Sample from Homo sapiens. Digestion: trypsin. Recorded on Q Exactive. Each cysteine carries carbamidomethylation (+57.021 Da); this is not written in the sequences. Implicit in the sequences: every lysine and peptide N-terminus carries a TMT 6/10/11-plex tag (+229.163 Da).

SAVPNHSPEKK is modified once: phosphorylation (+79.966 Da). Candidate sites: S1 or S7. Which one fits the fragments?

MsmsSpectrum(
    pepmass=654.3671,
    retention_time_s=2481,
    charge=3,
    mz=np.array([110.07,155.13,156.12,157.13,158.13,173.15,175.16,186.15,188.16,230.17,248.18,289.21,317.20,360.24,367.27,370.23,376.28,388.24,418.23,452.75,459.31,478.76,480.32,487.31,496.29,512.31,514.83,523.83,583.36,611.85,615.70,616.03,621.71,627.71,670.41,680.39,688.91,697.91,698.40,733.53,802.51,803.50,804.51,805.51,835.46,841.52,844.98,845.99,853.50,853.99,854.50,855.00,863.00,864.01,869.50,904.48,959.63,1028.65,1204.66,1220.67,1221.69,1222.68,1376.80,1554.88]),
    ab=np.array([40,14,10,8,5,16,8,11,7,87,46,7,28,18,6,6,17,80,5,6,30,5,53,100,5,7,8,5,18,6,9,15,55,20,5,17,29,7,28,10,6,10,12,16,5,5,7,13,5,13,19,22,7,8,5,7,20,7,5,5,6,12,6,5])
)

The site that agrees with b(1) at 317.20, b(2) at 388.24 and b(3) at 487.31 is S7 and not S1. Site assignment: S7 (SAVPNHS(+79.97)PEKK).

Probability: 0.99
Fragment annotation: 110.07 -> imm H | 230.17 -> whole tag | 289.21 -> a(1) | 317.20 -> b(1) | 360.24 -> a(2) | 367.27 -> y(2)^2+ | 370.23 -> b(2)-H2O | 376.28 -> y(1) | 388.24 -> b(2) | 418.23 -> b(6)^2+ | 452.75 -> b(7)-H3PO4^2+ | 459.31 -> a(3) | 480.32 -> y(4)^2+ | 487.31 -> b(3) | 514.83 -> y(5)-H3PO4^2+ | 583.36 -> y(6)-H3PO4^2+ | 621.71 -> precursor-H3PO4^3+ | 670.41 -> a(5) | 680.39 -> b(5)-H2O | 688.91 -> y(8)-H3PO4^2+ | 698.40 -> b(5) | 733.53 -> y(2) | 835.46 -> b(6) | 904.48 -> b(7)-H3PO4 | 959.63 -> y(4) | 1028.65 -> y(5)-H3PO4 | 1376.80 -> y(8)-H3PO4